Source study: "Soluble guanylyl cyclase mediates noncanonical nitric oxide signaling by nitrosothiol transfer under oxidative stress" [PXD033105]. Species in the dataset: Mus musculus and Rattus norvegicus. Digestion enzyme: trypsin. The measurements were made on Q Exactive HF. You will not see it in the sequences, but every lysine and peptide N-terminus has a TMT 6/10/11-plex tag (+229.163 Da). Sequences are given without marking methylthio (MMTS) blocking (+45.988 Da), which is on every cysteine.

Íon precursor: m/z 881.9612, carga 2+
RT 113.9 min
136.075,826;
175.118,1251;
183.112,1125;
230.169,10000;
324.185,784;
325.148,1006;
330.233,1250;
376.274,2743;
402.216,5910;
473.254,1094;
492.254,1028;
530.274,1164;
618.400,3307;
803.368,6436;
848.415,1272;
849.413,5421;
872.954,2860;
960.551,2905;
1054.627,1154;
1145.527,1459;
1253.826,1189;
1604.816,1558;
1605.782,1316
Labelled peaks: 376.274 [y1+ +K] | 618.400 [y3+ +LE] | 960.551 [y6+ +VQD] | 402.216 [b2+ +GD] | 473.254 [b3+ +A] | 530.274 [b4+ +G] | 803.368 [b7+ +SAD] | 1145.527 [b10+ +VQD] | 872.954 [prec-H2O++] | 230.169 [tag ion]
Rank 1: GDAGSADVQDLEK
Match confidence: near certain, 99%
Elemental formula: C68[13C]8H125N17[15N]2O28 | Error: -4.1 ppm | Explained intensity: 66% | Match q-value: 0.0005 | Observed mass: 1761.908 Da